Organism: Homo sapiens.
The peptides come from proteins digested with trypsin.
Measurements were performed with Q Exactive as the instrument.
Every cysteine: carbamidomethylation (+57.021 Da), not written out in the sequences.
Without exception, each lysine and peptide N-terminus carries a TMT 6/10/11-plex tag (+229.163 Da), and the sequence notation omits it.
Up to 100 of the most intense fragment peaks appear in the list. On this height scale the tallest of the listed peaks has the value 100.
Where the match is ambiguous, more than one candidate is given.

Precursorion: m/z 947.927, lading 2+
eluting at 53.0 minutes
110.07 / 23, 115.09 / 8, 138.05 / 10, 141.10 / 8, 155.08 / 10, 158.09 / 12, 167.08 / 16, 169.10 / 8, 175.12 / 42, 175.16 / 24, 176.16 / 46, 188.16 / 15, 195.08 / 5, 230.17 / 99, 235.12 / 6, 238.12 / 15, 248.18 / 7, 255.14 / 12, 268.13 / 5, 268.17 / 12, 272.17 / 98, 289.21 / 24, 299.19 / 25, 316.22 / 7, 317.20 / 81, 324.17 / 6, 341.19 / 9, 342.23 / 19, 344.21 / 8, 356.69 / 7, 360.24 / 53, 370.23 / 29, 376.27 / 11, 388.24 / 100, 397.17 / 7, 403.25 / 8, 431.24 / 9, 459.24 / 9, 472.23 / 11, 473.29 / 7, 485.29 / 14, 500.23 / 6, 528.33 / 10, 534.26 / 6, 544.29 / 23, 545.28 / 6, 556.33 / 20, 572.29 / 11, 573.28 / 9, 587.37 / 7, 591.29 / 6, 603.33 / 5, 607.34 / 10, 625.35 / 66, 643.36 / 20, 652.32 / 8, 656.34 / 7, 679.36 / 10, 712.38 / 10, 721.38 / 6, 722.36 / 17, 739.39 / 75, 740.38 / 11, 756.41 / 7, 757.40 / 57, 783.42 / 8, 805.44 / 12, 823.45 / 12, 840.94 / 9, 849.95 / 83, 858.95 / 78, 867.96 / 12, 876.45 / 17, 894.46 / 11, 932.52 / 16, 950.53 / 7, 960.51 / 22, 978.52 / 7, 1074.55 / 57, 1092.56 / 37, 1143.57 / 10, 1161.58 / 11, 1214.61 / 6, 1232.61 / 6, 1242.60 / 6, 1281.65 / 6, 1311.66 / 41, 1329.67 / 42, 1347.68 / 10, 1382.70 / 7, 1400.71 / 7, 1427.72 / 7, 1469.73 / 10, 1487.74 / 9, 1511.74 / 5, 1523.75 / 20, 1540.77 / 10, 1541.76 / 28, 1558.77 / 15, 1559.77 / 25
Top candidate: SAPASPT(+79.97)HPGLMS(+79.97)PR
Confidence: low, 50%
Close rivals: SAPAS(+79.97)PTHPGLMS(+79.97)PR, low, 45%
The fragments leave the site open.
Organism: Homo sapiens
Assigned peaks for the first candidate:
175.12,y1
272.17,y2
317.20,b1
388.24,b2
485.29,b3
556.33,b4
643.36,b5
158.09,y1-NH3
255.14,y2-NH3
341.19,y3-H3PO4
472.23,y4-H3PO4
739.39,y7-H3PO4
876.45,y8-H3PO4
370.23,b2-H2O
625.35,b5-H2O
823.45,b7-H3PO4
960.51,b8-H3PO4
289.21,a1
360.24,a2
528.33,a4
268.17,PGL internal
110.07,imm H
230.17,intact tag